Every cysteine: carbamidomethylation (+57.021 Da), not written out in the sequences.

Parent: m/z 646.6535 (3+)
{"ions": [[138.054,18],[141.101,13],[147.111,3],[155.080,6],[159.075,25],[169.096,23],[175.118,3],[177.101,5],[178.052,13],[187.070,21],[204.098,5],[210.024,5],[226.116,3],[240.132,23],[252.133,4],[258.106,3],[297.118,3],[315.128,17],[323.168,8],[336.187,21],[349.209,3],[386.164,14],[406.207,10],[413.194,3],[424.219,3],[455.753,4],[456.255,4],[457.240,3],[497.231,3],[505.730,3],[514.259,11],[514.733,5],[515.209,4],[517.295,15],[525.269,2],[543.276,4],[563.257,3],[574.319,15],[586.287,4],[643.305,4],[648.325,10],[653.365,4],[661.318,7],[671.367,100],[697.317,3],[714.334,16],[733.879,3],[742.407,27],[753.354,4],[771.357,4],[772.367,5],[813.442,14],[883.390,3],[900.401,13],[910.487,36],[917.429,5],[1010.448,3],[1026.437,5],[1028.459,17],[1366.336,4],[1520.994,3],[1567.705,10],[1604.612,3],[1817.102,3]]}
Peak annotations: y1 at 147.111, y3 at 349.209, y5 at 517.295, y6 at 574.319, y7 at 671.367, y7^2+ at 336.187, y8 at 742.407, y9 at 813.442, y10 at 910.487, y10^2+ at 455.753, y13^2+ at 648.325, b2 at 187.070, b3 at 315.128, b4 at 386.164, b5 at 515.209, b6 at 643.305, b7 at 771.357, b8 at 900.401, b9 at 1028.459, b9^2+ at 514.733, b10^2+ at 563.257, y7-H2O at 653.365, b3-H2O at 297.118, b7-H2O at 753.354, b8-NH3 at 883.390, b9-H2O at 1010.448, b9-H2O^2+ at 505.730, a2 at 159.075, int. PA-CO at 141.101, int. PG at 155.080, int. PA at 169.096, int. QP at 226.116, int. PAA at 240.132, int. PGP at 252.133, int. QE at 258.106, int. APGP at 323.168, int. PGPAT at 424.219, int. QAEK at 457.240, int. KQEQ at 514.259, y10^2+ iso1 at 456.255
Rank 1: DAQAEKQEQPAAPGPATTK
Certainty: 0.99
Close rivals: none close
Chemical formula: C81H132N24O31
Calculated monoisotopic mass: 1936.9490 Da
Bonds covered: 15 of 18
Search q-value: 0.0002
Observed mass: 1936.939 Da
Order taken from the database: D1-A2, P15-A16

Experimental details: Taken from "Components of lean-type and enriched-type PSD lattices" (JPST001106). Synaptic plasma membrane treated with octylglucoside; chloroform/methanol precipitation; MPEX PTS-soluble and insoluble fractions; reduction, alkylation, trypsin digestion; C18 cleanup; Easy nLC1000 with Q Exactive Plus; Mascot search against rat SwissProt. Sample conditions: organism: Rattus norvegicus. Cleaved with trypsin. MS/MS fragmentation: HCD.